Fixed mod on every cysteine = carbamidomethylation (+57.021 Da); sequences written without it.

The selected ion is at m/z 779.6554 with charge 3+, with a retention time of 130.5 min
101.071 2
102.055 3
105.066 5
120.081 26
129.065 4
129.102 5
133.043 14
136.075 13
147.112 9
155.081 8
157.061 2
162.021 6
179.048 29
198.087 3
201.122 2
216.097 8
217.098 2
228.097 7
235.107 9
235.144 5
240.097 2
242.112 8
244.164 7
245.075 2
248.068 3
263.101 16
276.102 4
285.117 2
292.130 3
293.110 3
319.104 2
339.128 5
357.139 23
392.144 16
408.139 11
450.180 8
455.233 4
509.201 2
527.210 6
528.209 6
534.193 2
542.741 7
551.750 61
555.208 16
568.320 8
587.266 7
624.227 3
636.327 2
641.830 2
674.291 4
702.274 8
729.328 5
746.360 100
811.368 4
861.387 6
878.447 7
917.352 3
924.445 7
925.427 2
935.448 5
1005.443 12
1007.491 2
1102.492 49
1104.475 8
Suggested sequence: FDEYFSQSCAPGSDPRSNLC
Confidence: very strong
Calculated monoisotopic mass: 2335.9474 Da
Protein match: Lactotransferrin (LTF, P02788)
Location: 504-523
Residues whose order the peaks leave open: F1-D2, S6-C9, G12-S13, P15-N18
Interpreted peaks: 101.071 is immonium Q; 102.055 is immonium E; 120.081 is immonium F; 133.043 is immonium C(cam); 136.075 is immonium Y; 155.081 is int(PG); 179.048 is y1; 198.087 is int(SQ-H2O); 216.097 is int(SQ); 217.098 is int(SQ) isotope; 235.107 is a2; 242.112 is int(PGS); 245.075 is int(DE); 248.068 is int(SC); 263.101 is b2; 292.130 is y2; 293.110 is int(EY); 319.104 is int(SCA); 357.139 is int(PGSD); 392.144 is b3; 408.139 is int(DEY); 455.233 is int(PRSN); 527.210 is a4; 542.741 is y10-H2O 2+; 551.750 is y10 2+; 555.208 is b4; 568.320 is int(PRSNL); 587.266 is y11 2+; 702.274 is b5; 729.328 is y6-NH3; 746.360 is y6; 861.387 is y7; 1005.443 is y9; 1102.492 is y10

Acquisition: Species sampled: Homo sapiens. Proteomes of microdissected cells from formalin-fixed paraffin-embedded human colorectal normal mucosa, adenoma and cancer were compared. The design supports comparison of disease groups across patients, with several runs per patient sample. Sample details: material: colorectal tissue, microdissected cells (FFPE); clinical group: normal mucosa. Fragmentation by HCD.